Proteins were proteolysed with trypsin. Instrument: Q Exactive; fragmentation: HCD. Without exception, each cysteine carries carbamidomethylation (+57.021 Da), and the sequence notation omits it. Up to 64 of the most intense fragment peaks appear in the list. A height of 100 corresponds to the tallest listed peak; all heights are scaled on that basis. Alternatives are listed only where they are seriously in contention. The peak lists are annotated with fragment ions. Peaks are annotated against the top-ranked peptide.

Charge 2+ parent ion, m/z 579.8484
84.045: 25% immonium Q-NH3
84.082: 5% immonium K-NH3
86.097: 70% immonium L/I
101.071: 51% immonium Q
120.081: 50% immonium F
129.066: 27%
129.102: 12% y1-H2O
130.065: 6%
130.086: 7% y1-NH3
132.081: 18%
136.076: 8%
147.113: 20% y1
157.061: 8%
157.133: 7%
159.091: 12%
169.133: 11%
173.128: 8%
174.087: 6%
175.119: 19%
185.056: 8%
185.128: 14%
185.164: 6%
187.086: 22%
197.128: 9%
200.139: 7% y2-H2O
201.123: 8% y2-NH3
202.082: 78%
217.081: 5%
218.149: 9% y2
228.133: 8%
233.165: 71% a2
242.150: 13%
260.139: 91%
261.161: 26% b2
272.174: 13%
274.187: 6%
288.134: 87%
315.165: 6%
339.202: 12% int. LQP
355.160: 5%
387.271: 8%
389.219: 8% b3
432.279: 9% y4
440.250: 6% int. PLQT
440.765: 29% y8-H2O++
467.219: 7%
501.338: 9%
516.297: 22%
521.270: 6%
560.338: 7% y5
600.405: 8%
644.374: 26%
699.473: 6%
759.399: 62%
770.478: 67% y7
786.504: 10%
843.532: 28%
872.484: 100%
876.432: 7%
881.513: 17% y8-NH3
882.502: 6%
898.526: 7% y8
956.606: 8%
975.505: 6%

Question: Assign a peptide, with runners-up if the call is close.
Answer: FLQPLQTLAK (confidence 99%)
Probable second peptide in the scan: TWIDQELVR/2 at m/z 580.31, with y1 175.119, y2 274.187, b2 288.134, y3 387.271, y5 644.374, y6 759.399, y7 872.484